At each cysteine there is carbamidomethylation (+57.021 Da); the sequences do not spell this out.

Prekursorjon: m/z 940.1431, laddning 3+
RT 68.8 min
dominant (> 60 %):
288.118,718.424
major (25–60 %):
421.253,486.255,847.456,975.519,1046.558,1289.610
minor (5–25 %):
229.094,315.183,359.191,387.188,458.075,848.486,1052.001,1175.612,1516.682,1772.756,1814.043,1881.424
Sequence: TGEVVVTTQATQATAANEAQEPTVFVR
Confidence in the match: highly likely
Calculated monoisotopic mass: 2817.4145 Da
Mass error: -2.5 ppm
Intensity explained: 68%
Bonds covered: 9 of 26
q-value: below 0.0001
Species: Nitrospira moscoviensis
Neutral mass: 2817.407 Da
Order not shown by the fragments: T1-E3, V6-N17, P22-V24, F25-R27
Identified fragments:
718.424  y6
288.118  b3
1046.558  y9
486.255  b5
975.519  y8
847.456  y7
421.253  y3
1175.612  y10
387.188  b4
359.191  a4

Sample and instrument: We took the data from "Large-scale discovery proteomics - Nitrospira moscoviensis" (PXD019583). Species of origin: Nitrospira moscoviensis. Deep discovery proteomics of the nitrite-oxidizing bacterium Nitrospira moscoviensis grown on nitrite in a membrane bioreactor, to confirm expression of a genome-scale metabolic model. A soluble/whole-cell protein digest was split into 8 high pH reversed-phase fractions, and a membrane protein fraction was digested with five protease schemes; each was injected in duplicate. Sample conditions: run type: fraction series; strain: M-1; genome: NZ_CP011801.1; material: cells; medium: NOB mineral salts medium with nitrite; setting: membrane bioreactor, steady state; extract: soluble protein fraction, high pH reversed-phase fractionated; fraction: high pH fraction 8. Digestion was done with trypsin. Mass spectrometer used: Q Exactive.